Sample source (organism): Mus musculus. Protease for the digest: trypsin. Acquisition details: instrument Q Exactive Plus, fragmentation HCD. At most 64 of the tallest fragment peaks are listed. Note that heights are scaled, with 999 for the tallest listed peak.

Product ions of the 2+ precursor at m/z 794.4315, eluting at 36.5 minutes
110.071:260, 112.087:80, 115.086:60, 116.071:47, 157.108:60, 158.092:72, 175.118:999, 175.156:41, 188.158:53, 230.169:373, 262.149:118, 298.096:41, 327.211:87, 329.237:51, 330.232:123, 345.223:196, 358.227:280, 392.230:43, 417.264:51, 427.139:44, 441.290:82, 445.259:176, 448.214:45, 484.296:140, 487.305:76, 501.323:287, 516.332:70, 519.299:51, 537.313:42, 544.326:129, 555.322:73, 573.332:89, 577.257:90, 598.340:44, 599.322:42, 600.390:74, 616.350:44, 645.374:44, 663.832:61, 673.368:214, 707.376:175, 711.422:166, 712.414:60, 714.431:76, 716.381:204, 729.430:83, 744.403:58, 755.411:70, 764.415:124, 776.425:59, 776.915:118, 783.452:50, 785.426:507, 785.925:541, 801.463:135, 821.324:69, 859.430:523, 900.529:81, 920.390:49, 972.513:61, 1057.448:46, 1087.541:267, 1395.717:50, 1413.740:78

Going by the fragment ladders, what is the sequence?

The 2+ precursor ion, m/z 794.4315, has neutral mass 1586.848 Da.

Beginning at water plus a proton (19.018), read the y ions from the C-terminus:
y1 175.118: +156.100 = R
y? 501.323: +326.205 = an unresolved gap
y? 616.350: +115.027 = a gap consistent with D
y? 729.430: +113.080 = L/I
MH+ exceeds the last y ion by 858.43, corresponding to an unresolved gap

The b ladder begins at 1.007 (a proton) and is read from the N-terminus:
b1 358.227: +357.220 = Q with the terminal +229.16
b2 445.259: +87.032 = S
b3 544.326: +99.067 = V
b4 673.368: +129.042 = E
b5 744.403: +71.035 = A
b6 859.430: +115.027 = D
b7 972.513: +113.083 = L/I
b8 1087.541: +115.028 = a gap consistent with D
b? 1413.740: +326.199 = an unresolved gap
Gap from the last b ion to MH+ - H2O: 156.11 = R

That gives (tmt)-QSVEADL(115.028 Da)(326.199 Da)R; these steps do not settle the rest. Any L could be I.

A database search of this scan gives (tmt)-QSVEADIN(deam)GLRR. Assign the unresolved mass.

115.028 = N(deam) (calculated 115.027)
326.199 = GLR (calculated 326.207)
Peptide mass: 1586.858 Da (calculated).

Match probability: 99%
Matched peaks:
112.087	immonium R-NH3
157.108	y1-H2O
158.092	y1-NH3
175.118	y1
230.169	cleaved tag
327.211	internal GLR
330.232	a1
358.227	b1
417.264	a2
445.259	b2
484.296	y4-NH3
501.323	y4
516.332	a3
544.326	b3
599.322	y5-NH3
616.350	y5
645.374	a4
673.368	b4
707.376	b11^2+
729.430	y6
744.403	b5
785.426	prec-H2O^2+
785.925	prec-NH3^2+
859.430	b6
972.513	b7
1087.541	b8
1413.740	b11